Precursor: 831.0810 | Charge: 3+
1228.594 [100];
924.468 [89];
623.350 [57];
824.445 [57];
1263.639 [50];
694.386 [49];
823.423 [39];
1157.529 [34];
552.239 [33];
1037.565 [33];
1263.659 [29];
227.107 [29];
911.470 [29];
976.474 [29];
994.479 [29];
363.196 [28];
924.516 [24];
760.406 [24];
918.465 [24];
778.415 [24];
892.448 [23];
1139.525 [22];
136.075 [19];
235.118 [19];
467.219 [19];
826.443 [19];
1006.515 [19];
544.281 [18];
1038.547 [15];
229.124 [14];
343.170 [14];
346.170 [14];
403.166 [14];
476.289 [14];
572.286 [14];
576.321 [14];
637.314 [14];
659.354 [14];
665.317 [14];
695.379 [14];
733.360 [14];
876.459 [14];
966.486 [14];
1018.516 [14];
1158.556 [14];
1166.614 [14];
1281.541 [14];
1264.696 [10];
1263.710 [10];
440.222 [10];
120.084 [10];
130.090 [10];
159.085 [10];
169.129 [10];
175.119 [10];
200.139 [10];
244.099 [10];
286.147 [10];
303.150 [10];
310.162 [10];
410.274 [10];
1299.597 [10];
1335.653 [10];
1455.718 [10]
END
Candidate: STEPHLLDTYAPEITEAFITSR, confident, 99%
Modified residues: none; Molecular formula: C111H171N27O38; Precursor mass error: -2.7 ppm; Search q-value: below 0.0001; Residues the ladder does not order: S1-H5, D8-T9, T20-S21
Fragment annotation: y1+ +R = 175.12, y3+ +TS = 363.20, y4+ +I = 476.29, y5+ +F = 623.35, y6+ +A = 694.39, y7+ +E = 823.42, y8+ +T = 924.47, y9+ +I = 1037.57, y10+ +E = 1166.61, y11+ +P = 1263.66, b5+ = 552.24, b6+ +L = 665.32, b7+ +L = 778.42, b9+ +DT = 994.48, b10+ +Y = 1157.53, b11+ +A = 1228.59, y3-NH3+ = 346.17, b7-H2O+ = 760.41, b9-H2O+ = 976.47, b10-H2O+ = 1139.53, a9+ = 966.49, int(PH) = 235.12, Y immonium = 136.08

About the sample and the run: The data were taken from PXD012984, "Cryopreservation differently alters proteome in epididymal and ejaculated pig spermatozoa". Species: Sus scrofa domesticus. The sample: material: spermatozoa. Digestion protease: trypsin. Instrument for these spectra: TripleTOF 5600.